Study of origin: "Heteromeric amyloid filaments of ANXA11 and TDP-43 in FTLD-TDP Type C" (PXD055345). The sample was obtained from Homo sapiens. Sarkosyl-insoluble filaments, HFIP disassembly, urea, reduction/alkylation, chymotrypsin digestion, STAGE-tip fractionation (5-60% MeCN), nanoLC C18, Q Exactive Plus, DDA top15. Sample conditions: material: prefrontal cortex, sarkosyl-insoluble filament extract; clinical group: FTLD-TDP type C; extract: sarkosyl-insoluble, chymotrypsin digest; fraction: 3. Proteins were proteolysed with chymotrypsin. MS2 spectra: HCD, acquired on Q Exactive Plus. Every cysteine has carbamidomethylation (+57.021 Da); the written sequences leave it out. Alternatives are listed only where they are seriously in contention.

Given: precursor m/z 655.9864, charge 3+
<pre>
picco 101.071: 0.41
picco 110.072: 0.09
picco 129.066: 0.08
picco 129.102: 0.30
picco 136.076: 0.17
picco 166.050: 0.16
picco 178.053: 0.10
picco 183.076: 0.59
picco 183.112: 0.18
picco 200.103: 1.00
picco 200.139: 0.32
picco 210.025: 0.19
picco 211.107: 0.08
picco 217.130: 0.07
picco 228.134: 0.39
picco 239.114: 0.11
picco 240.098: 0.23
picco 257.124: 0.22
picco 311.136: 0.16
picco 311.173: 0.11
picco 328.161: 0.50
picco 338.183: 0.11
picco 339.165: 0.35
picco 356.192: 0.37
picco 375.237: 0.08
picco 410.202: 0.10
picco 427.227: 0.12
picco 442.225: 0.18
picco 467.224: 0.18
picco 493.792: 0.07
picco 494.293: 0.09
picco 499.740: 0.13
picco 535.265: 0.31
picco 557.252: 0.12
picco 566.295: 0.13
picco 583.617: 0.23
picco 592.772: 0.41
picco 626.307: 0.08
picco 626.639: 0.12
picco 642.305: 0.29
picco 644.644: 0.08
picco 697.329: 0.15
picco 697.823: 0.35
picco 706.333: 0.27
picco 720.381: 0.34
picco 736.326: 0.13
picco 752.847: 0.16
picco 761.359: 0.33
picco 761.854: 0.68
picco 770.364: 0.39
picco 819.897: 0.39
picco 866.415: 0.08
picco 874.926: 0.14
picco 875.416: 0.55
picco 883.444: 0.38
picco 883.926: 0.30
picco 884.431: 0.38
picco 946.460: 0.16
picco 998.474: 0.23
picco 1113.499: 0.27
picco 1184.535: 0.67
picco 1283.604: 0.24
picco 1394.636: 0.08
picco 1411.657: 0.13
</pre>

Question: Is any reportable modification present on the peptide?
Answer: Nope.

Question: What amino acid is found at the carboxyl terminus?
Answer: Leucine or isoleucine, written L/I.

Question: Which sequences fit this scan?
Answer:
* AQQVQQVADDYGKCSRL - high, 99%

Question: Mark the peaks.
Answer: b2+ (200.103); y13-NH3++ (761.854); y10+ (1184.535); b2-NH3+ (183.076); y15-NH3++ (875.416); b3+ (328.161); imm. Q (101.071); y10++ (592.772); int. QV (228.134); y13++ (770.364); y14++ (819.897); y15++ iso1 (884.431); y7+ (883.444); int. QQV (356.192); y12-NH3++ (697.823); y6+ (720.381); y13-H2O++ (761.359); int. QV-CO (200.139); y4+ (535.265); y15++ (883.926); y11++ (642.305); y12++ (706.333); y9+ (1113.499); y11+ (1283.604); y8+ (998.474); int. QQ (257.124); y7++ (442.225); imm. Y (136.076); b3-NH3+ (311.136); y12-H2O++ (697.329); y15-H2O++ (874.926); y12+ (1411.657); y8++ (499.740); y9++ (557.252); b4+ (427.227); b4-NH3+ (410.202); y7-NH3+ (866.415); y3+ (375.237); y12-NH3+ (1394.636)

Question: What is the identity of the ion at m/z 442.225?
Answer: m/z: 442.225 | Ion: y7++ | Description: the last 7 residues (YGKCSRL), charge 2+

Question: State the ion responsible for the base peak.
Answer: The peak at m/z 200.103 comes from b2+, that is, the first 2 residues (AQ), charge 1+.

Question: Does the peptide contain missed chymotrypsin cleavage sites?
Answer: 1: after Y11.

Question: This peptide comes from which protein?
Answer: Probable ATP-dependent RNA helicase DDX17 (DDX17, Q92841), residues 257 to 273.